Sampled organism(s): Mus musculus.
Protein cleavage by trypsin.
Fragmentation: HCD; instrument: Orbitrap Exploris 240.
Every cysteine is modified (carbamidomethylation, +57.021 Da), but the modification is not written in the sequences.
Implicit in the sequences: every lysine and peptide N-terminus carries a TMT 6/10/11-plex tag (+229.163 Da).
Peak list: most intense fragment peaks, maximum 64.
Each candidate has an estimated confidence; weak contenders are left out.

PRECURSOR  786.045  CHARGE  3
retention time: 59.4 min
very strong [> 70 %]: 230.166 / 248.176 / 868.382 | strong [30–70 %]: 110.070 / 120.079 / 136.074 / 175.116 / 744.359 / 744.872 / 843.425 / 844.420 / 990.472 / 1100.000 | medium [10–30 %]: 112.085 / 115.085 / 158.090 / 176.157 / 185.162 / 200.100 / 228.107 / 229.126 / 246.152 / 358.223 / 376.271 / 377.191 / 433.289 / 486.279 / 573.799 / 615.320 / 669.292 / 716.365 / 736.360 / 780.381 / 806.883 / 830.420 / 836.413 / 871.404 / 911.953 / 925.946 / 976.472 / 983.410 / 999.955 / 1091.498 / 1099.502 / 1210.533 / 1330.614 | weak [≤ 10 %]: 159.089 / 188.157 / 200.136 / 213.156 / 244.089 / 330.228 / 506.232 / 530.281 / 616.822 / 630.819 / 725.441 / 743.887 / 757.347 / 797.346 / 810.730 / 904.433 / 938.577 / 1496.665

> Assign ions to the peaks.
y1 +R	175.116
y2 +A	246.152
y3 +M	377.191
y4 +E	506.232
y5 +Y	669.292
y6 +Q	797.346
y7 +A	868.382
y8 +D	983.410
y10 +NL	1210.533
y12++ +FR	757.347
y13++ +V	806.883
y14++ +E	871.404
y16++ +QE	999.955
b1 +Q	358.223
b2 +Q	486.279
b3 +E	615.320
b4 +E	744.359
b5 +V	843.425
b7++ +FR	573.799
b8++ +N	630.819
b10++ +LD	744.872
b12++ +AQ	844.420
b13++ +Y	925.946
b14++ +E	990.472
b16++ +MA	1091.498
y1-NH3	158.090
y2-NH3	229.126
y12-NH3	1496.665
b10-NH3++	736.360
a1	330.228
a4	716.365
internal AQ	200.100
immonium R-NH3	112.085
immonium F	120.079
immonium Y	136.074
tag ion	230.166

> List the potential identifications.
QQEEVFRNLDAQYEMAR [secure]

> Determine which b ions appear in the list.
b1, b2, b3, b4, b5, b7, b8, b10, b12, b13, b14 and b16.

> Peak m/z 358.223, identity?
mz=358.223; ion=b1; description=the first residue (Q), charge 1+

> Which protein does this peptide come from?
Arginine/serine-rich coiled-coil protein 2 (Rsrc2, A2RTL5), residues 337 to 353.

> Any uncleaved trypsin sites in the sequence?
1 missed: after R7.